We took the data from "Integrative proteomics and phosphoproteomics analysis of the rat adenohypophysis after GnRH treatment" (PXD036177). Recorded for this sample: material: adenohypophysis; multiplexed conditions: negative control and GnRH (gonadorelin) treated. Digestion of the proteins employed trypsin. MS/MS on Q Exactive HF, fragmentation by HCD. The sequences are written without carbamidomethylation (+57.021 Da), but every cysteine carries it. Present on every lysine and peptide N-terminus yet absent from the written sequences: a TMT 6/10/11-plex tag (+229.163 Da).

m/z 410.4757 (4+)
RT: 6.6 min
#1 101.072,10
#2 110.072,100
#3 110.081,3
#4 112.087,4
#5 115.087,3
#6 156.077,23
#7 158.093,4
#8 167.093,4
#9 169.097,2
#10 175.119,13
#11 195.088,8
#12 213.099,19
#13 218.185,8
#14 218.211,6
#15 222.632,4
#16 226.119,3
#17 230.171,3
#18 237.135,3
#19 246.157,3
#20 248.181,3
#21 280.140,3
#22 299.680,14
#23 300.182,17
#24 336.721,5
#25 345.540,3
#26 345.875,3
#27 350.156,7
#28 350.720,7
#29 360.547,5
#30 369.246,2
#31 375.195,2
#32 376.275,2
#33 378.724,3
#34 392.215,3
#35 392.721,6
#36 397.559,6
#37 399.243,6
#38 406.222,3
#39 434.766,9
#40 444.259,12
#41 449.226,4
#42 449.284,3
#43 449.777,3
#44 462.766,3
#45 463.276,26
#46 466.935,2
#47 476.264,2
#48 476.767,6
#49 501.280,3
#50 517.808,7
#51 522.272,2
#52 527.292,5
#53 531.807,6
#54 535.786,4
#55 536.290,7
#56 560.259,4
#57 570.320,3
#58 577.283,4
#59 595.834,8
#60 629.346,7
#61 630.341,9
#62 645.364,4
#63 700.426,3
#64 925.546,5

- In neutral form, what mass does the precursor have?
  Neutral mass: 1637.874 Da; formula: (m/z − 1.00728) × 4.

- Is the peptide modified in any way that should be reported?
  No modification to report.

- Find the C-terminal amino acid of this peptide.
  Histidine, H.

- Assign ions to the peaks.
  110.072 → immonium H
463.276 → b8 2+
156.077 → y1
213.099 → y2
101.072 → immonium Q
434.766 → b7 2+
195.088 → y2-H2O
595.834 → b10 2+
350.720 → b5 2+
350.156 → y3
397.559 → b10 3+
531.807 → b9 2+
399.243 → b6 2+
925.546 → b8
560.259 → y5-NH3
449.226 → y4
577.283 → y5
112.087 → immonium R-NH3
645.364 → b11 2+
700.426 → b5
226.119 → internal PAG
237.135 → internal VH
406.222 → precursor-NH3 4+
570.320 → b4-NH3
230.171 → cleaved tag
169.097 → internal PA
476.264 → b12 3+

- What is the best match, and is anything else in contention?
    RGGSLPAGHQVHGH - secure

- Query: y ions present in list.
  y1, y2, y3, y4 and y5.

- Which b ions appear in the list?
  b5, b6, b7, b8, b9, b10, b11 and b12.

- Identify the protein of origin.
  Heparan sulfate proteoglycan 2 (Hspg2, F1LTJ5), residues 2876 to 2889.

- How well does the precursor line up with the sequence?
  The theoretical m/z is 410.4748, which gives an error of +2.2 ppm.